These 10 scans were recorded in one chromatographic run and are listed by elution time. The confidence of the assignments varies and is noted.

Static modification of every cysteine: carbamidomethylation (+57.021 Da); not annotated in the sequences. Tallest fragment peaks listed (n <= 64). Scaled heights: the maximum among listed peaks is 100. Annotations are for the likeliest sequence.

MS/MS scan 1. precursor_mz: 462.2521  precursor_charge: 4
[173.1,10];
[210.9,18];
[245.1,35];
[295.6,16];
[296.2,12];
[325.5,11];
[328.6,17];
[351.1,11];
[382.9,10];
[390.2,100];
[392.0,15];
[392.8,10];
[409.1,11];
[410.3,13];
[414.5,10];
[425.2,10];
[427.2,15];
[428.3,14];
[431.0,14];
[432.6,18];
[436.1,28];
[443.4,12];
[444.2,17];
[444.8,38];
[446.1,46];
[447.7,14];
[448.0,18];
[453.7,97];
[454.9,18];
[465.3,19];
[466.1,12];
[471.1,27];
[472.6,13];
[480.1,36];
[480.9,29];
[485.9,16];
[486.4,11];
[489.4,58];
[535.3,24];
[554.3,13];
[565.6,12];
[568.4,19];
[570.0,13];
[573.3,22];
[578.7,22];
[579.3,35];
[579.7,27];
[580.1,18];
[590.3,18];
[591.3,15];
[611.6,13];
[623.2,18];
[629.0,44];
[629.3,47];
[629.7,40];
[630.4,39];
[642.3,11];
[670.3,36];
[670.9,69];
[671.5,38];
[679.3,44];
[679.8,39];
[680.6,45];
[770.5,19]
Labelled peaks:
mz,ion
390.2,y4
489.4,y5 +V
590.3,y6 +T
554.3,b5
579.3,b10^2+
629.3,b11^2+ +V
679.3,b12^2+ +T
Rank 1: KPTNLFVHGYVTVN[+0.9840]GAK
ID confidence: 0.90
Modifications: deamidation on N14
Intensity explained: 19%

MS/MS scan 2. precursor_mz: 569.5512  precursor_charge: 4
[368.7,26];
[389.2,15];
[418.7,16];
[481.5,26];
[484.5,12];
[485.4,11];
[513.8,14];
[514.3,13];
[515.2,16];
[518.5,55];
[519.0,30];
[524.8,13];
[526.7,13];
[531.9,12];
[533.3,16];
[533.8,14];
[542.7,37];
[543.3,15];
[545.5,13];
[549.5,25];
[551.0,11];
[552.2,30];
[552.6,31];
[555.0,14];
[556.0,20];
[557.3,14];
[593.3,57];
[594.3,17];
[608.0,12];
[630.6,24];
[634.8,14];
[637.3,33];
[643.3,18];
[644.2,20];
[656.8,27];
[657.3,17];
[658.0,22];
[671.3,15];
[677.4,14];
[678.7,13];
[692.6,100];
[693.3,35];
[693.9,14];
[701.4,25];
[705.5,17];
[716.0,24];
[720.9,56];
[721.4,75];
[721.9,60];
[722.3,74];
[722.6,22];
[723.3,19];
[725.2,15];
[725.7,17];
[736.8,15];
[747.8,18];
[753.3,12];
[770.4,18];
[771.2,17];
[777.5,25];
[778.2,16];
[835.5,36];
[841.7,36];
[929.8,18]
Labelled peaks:
mz,ion
389.2,y3 +LTR
593.3,y5 +GM[+15.9949]
835.5,y7 +IE
693.3,y12^2+
721.9,y13^2+ +G
770.4,y14^2+ +P
637.3,b6
368.7,b7^2+ +V
514.3,b10^2+ +PGH
656.8,b13^2+ +SVV
721.4,b14^2+ +Q
777.5,b15^2+ +I
519.0,b15^3+
594.3,y5 M+1
Rank 1: AHLAPFVPGHSVVQIEGM[+15.9949]LTR
ID confidence: 0.90
Modifications: oxidation on M18
Intensity explained: 30%

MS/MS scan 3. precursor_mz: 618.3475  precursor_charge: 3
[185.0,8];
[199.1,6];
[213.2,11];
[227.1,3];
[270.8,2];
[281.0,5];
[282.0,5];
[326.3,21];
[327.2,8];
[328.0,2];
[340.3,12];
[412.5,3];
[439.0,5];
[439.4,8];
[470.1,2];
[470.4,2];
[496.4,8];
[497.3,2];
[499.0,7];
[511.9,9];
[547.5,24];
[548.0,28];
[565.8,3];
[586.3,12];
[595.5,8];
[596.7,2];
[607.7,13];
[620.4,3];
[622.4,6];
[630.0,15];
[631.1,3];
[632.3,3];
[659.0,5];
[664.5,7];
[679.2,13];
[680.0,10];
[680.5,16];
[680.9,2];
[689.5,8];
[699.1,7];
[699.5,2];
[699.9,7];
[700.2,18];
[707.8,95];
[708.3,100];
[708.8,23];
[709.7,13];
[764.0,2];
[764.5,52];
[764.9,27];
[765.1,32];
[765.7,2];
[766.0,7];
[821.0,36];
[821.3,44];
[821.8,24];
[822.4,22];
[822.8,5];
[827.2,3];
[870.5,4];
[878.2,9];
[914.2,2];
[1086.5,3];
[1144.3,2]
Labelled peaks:
mz,ion
470.4,y8^2+
1086.5,y9 +F
630.0,y11^2+ +N[+0.9840]G
679.2,y12^2+ +V
708.3,y13^2+ +G
764.5,y14^2+ +L
821.3,y15^2+ +I
548.0,y15^3+
213.2,b2 +VL
326.3,b3 +I
439.4,b4 +L
496.4,b5 +G
595.5,b6 +V
497.3,b5 M+1
596.7,b6 M+1
Rank 1: VLILGVN[+0.9840]GFIGNHLTER
ID confidence: 0.70
Other contenders: VLILGVNGFIGN[+0.9840]HLTER, 0.20

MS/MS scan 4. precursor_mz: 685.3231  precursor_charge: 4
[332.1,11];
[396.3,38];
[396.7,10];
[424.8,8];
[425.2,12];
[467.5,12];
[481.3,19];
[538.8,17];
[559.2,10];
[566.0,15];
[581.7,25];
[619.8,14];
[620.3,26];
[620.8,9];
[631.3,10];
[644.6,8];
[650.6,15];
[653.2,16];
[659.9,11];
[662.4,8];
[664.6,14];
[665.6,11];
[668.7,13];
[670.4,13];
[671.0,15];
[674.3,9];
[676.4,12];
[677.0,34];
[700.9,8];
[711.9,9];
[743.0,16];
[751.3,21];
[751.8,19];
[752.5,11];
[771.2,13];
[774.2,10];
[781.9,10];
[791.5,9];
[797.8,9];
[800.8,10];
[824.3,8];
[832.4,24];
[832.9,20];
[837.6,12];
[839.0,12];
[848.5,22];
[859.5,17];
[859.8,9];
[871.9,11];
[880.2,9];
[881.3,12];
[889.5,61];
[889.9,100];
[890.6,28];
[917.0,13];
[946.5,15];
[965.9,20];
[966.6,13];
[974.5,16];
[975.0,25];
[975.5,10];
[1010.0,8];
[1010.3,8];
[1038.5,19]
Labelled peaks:
mz,ion
832.4,y14^2+
1010.0,y18^2+
1038.5,y19^2+ +G
791.5,b7
396.3,b7^2+
848.5,b8 +G
424.8,b8^2+
481.3,b9^2+ +I
619.8,b11^2+ +NY
670.4,b12^2+ +T
824.3,y14-NH3^2+
644.6,y17-NH3^3+
889.5,y8 or y15^2+
Rank 1: FRPYVGAGINYTTFFDN[+0.9840]GFNDHGK
ID confidence: 0.70
Other contenders: FRPYVGAGIN[+0.9840]YTTFFDNGFNDHGK, 0.10; FRPYVGAGINYTTFFDNGFN[+0.9840]DHGK, 0.05

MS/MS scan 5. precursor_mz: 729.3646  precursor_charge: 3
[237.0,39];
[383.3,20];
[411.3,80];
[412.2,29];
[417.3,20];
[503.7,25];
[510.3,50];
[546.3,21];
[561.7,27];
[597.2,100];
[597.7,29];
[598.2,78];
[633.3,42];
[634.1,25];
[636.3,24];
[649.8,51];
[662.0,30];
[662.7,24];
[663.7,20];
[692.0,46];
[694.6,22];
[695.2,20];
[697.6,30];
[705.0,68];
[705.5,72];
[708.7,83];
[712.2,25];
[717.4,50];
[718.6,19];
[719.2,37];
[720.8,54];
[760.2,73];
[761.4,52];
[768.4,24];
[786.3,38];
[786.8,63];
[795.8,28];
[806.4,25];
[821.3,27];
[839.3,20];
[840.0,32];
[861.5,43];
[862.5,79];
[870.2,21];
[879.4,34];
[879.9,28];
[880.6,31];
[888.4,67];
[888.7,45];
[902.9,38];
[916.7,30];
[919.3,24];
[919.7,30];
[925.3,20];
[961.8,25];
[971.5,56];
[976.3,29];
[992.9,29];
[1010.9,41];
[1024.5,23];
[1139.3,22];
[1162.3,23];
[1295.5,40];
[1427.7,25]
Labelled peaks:
mz,ion
510.3,y4
597.2,y5 +S
760.2,y6 +Y
861.5,y7 +T
1024.5,y8 +Y
1139.3,y9 +D
719.2,y13^2+
840.0,y15^2+ +QL
888.4,y16^2+ +P
411.3,b4
636.3,b6 +PQ
806.4,b8 +LG
919.7,b9 +L
795.8,b15^2+
839.3,b16^2+ +S
925.3,b18^2+ +N[+0.9840]G
705.0,b14-H2O^2+
383.3,a4
412.2,b4 M+1
Rank 1: SPLLPQLGLGADYTYSN[+0.9840]GYR
ID confidence: 0.90
Modifications: deamidation on N17
Intensity explained: 32%

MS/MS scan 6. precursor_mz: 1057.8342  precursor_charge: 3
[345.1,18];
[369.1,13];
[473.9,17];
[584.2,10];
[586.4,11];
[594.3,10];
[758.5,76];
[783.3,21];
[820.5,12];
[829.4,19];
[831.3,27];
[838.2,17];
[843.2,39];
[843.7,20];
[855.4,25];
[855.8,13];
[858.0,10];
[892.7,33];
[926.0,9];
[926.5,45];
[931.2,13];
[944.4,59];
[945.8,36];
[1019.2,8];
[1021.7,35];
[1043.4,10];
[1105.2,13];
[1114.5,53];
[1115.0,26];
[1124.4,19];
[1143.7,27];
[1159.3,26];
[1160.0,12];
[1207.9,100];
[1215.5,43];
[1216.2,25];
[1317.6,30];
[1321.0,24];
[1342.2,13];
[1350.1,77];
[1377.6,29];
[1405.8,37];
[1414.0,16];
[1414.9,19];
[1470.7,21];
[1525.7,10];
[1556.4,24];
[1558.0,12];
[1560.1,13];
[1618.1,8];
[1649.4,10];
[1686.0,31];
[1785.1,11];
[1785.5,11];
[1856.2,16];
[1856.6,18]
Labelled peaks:
mz,ion
345.1,y3 +PTK
586.4,y5 +IQ
758.5,y7 +N[+0.9840]G
829.4,y8 +A
944.4,y9 +D
1043.4,y10 +V
858.0,y16^2+
1159.3,y21^2+
1215.5,y22^2+ +L
855.4,b8
1556.4,b14
843.2,b15^2+ +E
892.7,b16^2+ +V
1114.5,b20^2+
1207.9,b22^2+ +DA
1350.1,b25^2+ +N[+0.9840]GI
1414.0,b26^2+ +Q
926.5,y9-H2O
1321.0,y24-H2O^2+
1377.6,y25-H2O^2+
Rank 1: NDGLIDNLPQGCCVEVACLVDAN[+0.9840]GIQPTK
ID confidence: 0.85
Modifications: deamidation on N23
Intensity explained: 53%

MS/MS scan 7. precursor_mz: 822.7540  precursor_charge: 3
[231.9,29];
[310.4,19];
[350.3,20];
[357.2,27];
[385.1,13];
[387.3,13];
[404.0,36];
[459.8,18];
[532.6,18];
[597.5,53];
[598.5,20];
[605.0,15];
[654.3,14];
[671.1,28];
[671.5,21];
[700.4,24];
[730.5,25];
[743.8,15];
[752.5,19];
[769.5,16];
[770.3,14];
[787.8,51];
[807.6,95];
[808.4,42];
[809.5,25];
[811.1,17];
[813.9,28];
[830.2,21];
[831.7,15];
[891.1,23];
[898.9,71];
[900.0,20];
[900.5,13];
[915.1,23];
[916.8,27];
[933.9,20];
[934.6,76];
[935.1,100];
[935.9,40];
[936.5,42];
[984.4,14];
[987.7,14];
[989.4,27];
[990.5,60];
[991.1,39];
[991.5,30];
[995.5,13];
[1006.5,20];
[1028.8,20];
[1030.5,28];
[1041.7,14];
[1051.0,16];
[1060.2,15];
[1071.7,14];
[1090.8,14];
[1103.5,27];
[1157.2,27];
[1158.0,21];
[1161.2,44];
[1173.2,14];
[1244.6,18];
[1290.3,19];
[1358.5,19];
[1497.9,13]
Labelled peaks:
mz,ion
387.3,y3 +VLR
597.5,y5 +PL
807.6,y7 +PL
936.5,y8 +Q[+0.9840]
700.4,y11^2+ +HYY
743.8,y12^2+ +S
898.9,y14^2+ +FY
934.6,y15^2+ +A
991.1,y16^2+ +L
984.4,b17^2+
598.5,y5 M+1
808.4,y7 M+1
Rank 1: NGENALAFYSHYYQ[+0.9840]PLPLVLR
ID confidence: 0.80
Other contenders: N[+0.9840]GENALAFYSHYYQPLPLVLR, 0.15

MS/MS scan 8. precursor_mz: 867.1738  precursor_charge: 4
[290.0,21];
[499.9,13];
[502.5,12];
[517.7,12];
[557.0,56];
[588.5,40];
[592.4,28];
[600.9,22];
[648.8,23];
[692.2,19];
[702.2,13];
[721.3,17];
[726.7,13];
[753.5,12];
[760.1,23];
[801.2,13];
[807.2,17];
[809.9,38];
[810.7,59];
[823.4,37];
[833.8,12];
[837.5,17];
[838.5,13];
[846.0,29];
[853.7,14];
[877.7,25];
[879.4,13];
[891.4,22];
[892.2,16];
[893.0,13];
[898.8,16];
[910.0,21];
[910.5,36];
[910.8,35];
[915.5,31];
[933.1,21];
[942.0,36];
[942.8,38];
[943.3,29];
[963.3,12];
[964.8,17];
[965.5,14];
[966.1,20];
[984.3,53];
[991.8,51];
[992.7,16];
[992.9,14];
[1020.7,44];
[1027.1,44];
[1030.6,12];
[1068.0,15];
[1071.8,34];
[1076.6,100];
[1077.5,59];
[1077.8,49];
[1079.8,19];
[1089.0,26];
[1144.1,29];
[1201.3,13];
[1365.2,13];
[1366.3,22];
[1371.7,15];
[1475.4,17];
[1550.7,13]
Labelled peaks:
mz,ion
588.5,y6
753.5,y14^2+
809.9,y15^2+ +L
891.4,y16^2+ +Y
942.0,y17^2+ +T
991.8,y18^2+ +V
1076.6,y20^2+ +GI
1365.2,y25^2+
910.5,y25^3+
964.8,y26^3+ +Y
837.5,b7
1201.3,b10 +YNS
1371.7,b12 +IG
933.1,y17-H2O^2+
915.5,b16-H2O^2+
Rank 1: EVCEGYVYNSIGIVTYLNPFIGHHN[+0.9840]GDIVGK
ID confidence: 0.85
Modifications: deamidation on N25
Intensity explained: 28%

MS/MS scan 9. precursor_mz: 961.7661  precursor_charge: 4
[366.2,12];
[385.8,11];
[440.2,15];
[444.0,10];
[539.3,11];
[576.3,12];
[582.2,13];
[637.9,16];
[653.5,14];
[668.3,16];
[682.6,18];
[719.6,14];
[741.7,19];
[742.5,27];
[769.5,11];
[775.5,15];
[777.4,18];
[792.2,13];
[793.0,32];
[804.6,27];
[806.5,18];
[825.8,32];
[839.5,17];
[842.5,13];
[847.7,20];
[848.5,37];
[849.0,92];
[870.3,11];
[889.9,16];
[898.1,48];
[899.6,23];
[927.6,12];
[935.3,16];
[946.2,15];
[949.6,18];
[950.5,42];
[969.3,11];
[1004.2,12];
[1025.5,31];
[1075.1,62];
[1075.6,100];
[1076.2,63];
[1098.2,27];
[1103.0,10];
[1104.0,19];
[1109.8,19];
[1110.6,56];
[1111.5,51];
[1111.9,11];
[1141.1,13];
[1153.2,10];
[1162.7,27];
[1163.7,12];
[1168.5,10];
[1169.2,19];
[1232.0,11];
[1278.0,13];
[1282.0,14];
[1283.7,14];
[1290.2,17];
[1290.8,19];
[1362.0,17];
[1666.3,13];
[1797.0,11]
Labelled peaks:
mz,ion
950.5,y8
1162.7,y10 +PD
582.2,y10^2+
1290.8,y11 +K
1362.0,y12 +A
806.5,y14^2+ +SY
969.3,y17^2+ +PLD
1025.5,y18^2+ +L
1075.1,y19^2+ +V
1110.6,y20^2+ +A
1232.0,y22^2+ +EI
1103.0,y30^3+
539.3,b5
839.5,b8 +N[+0.9840]GK
848.5,b16^2+
898.1,b17^2+ +V
1278.0,b24^2+
927.6,b26^3+ +KP
1163.7,y10 M+1
Rank 1: VINVIN[+0.9840]GKTDTLLEIAVLPLDSYAKPDIEANYQGR
ID confidence: 0.70

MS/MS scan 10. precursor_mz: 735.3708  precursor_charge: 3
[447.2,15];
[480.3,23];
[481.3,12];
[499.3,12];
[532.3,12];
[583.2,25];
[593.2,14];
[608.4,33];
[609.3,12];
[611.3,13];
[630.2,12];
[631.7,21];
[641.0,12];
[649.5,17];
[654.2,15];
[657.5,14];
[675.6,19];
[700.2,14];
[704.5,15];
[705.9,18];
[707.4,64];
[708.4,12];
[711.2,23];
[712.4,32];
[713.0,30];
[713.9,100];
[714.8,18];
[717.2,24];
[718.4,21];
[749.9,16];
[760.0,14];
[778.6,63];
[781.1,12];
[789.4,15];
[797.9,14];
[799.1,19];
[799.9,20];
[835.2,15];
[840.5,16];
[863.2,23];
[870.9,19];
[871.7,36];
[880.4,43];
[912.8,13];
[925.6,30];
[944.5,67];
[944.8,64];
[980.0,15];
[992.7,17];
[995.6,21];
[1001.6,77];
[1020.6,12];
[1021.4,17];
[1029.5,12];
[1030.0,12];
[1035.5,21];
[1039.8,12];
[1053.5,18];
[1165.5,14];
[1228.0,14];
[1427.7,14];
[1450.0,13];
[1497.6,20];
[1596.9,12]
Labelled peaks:
mz,ion
480.3,y4
608.4,y5 +Q
707.4,y6 +V
778.6,y7 +A
925.6,y8 +F
1039.8,y9 +N
712.4,y13^2+
797.9,y15^2+ +GL
611.3,b5
880.4,b8 +GLV
995.6,b9 +D
1165.5,b11 +GL
713.9,b13^2+ +NF
1596.9,b15 +AV
799.1,b15^2+
863.2,b16^2+ +Q
1029.5,b19^2+ +YLG
447.2,b4-NH3
1020.6,b19-H2O^2+
944.5,y17^2+ or b17^2+
609.3,y5 M+1
708.4,y6 M+1
Rank 1: N[+0.9840]SNFFGLVDGLNFAVQYLGK
ID confidence: 0.70
Other contenders: NSN[+0.9840]FFGLVDGLNFAVQYLGK, 0.20

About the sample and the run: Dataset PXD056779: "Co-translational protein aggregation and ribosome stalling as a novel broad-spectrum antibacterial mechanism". organism=Escherichia coli. Conditions of this sample: material: cells. The proteins had been digested by trypsin. Instrument for these spectra: LTQ Orbitrap Elite. Fragment m/z values are accurate only to about 0.5.